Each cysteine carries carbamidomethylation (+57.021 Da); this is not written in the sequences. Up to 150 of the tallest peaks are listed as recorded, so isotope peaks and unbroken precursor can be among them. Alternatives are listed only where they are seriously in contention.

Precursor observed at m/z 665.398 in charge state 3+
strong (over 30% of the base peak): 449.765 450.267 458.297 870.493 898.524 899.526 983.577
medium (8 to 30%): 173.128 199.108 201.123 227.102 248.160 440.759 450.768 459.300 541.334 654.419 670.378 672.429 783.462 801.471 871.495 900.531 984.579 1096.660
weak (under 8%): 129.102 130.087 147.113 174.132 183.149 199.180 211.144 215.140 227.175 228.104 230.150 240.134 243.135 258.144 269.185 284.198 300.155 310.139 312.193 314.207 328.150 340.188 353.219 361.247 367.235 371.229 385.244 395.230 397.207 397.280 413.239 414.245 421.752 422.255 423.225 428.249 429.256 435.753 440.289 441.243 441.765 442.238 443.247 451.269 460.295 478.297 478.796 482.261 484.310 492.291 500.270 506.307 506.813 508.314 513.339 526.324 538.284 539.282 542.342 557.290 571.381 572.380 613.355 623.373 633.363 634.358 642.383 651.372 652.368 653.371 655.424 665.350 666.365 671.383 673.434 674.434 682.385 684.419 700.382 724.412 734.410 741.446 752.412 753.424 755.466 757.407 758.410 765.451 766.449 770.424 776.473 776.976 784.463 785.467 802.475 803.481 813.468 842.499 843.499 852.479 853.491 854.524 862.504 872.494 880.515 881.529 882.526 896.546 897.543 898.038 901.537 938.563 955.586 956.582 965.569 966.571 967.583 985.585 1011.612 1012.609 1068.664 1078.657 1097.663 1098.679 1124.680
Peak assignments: 147.113 is y1; 248.160 is y2; 361.247 is y3; 458.297 is y4; 571.381 is y5; 672.429 is y6; 801.471 is y7; 898.524 is y8; 449.765 is y8++; 1011.612 is y9; 506.307 is y9++; 776.473 is y14++; 201.123 is b2; 314.207 is b3; 443.247 is b4; 700.382 is b6; 757.407 is b7; 870.493 is b8; 435.753 is b8++; 983.577 is b9; 492.291 is b9++; 1096.660 is b10; 129.102 is y1-H2O; 130.087 is y1-NH3; 230.150 is y2-H2O; 440.289 is y4-H2O; 654.419 is y6-H2O; 783.462 is y7-H2O; 880.515 is y8-H2O; 440.759 is y8-H2O++; 852.479 is b8-H2O; 965.569 is b9-H2O; 1078.657 is b10-H2O; 173.128 is a2; 842.499 is a8; 955.586 is a9; 1068.664 is a10; 183.149 is int(LP-CO); 199.108 is int(PE-CO); 199.180 is int(LL-CO); 211.144 is int(LP); 215.140 is int(TL); 227.102 is int(PE); 227.175 is int(LL); 240.134 is int(EK-H2O); 243.135 is int(LE); 258.144 is int(EK); 284.198 is int(GLI); 300.155 is int(EGL); 310.139 is int(PET-H2O); 312.193 is int(TLP); 328.150 is int(PET); 340.188 is int(LPE); 353.219 is int(LEK-H2O); 371.229 is int(LEK); 397.280 is int(GLIL); 413.239 is int(EGLI); 428.249 is int(KEGL); 484.310 is int(LLEK); 500.270 is int(LEKE); 538.284 is int(PETLP); 651.372 is int(PETLPL); 174.132 is a2 isotope; 228.104 is int(PE) isotope; 414.245 is int(EGLI) isotope; 429.256 is int(KEGL) isotope; 450.267 is y8++ isotope; 450.768 is y8++ 2nd isotope; 451.269 is y8++ 3rd isotope; 459.300 is y4 isotope; 506.813 is y9++ isotope; 572.380 is y5 isotope; 655.424 is y6-H2O isotope; 673.434 is y6 isotope; 674.434 is y6 2nd isotope; 758.410 is b7 isotope; 776.976 is y14++ isotope; 784.463 is y7-H2O isotope; 785.467 is y7-H2O 2nd isotope; 802.475 is y7 isotope; 803.481 is y7 2nd isotope; 843.499 is a8 isotope; 871.495 is b8 isotope; 872.494 is b8 2nd isotope; 899.526 is y8 isotope; 900.531 is y8 2nd isotope; 901.537 is y8 3rd isotope; 956.582 is a9 isotope; 966.571 is b9-H2O isotope; 967.583 is b9-H2O 2nd isotope; 984.579 is b9 isotope; 985.585 is b9 2nd isotope; 1012.609 is y9 isotope; 1097.663 is b10 isotope
Best match: SLLEKEGLILPETLPLTK
Confidence: 99%
PTMs: none
Formula: C92H160N20O28
Intensity explained: 84%
Observed mass: 1993.172 Da
Order taken from the database: S1-L2, K5-E6

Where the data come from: Recorded for this sample: run type: standard. Fragmentation method: HCD. No biological sample was used; the peptides were synthesised.